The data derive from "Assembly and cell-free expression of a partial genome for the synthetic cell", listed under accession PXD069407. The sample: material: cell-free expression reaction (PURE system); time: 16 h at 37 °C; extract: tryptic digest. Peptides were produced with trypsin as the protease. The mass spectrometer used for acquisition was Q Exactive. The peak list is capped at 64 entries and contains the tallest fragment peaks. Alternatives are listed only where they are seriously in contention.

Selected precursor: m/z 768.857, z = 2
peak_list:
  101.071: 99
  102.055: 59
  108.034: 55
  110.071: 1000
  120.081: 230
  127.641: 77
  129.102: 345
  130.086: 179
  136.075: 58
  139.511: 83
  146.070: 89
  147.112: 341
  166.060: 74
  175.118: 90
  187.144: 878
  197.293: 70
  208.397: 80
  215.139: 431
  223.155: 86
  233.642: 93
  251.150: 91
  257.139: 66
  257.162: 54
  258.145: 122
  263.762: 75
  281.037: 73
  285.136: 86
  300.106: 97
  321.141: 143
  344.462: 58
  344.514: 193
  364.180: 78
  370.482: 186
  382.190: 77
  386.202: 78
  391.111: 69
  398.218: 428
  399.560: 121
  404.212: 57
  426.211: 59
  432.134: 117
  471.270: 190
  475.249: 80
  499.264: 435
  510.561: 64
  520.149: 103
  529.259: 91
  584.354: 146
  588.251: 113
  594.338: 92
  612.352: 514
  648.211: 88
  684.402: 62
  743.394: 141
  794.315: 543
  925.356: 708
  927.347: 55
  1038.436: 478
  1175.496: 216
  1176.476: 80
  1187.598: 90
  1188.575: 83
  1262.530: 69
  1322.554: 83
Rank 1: TIFHLMPC(cys)AEQK
Assignment confidence: fairly high, 90%
Intensity explained: 79%
Source protein: CDP-diacylglycerol--serine O-phosphatidyltransferase PssA (pssA, P23830)
Protein positions: 255-266
Neutral mass: 1535.699 Da
Order not shown by the fragments: T1-I2, P7-C8
Interpreted peaks: y1 (147.112), y3 (404.212), y4 (475.249), y6 (794.315), y7 (925.356), y8 (1038.436), y9 (1175.496), y9^2 (588.251), y10 (1322.554), b2 (215.139), b4 (499.264), b5 (612.352), b6 (743.394), b10 (1262.530), y1-H2O (129.102), y1-NH3 (130.086), y2-H2O (257.162), y2-NH3 (258.145), y3-H2O (386.202), b5-H2O (594.338), a2 (187.144), a4 (471.270), a5 (584.354), internal HL-CO (223.155), internal HL (251.150), internal FH-CO (257.139), internal FH (285.136), internal HLM (382.190), internal PC(cys)A (391.111), internal IFH (398.218), internal PC(cys)AE (520.149), internal FHLM (529.259), internal PC(cys)AEQ (648.211), imm(Q) (101.071), imm(E) (102.055), imm(H) (110.071), imm(F) (120.081)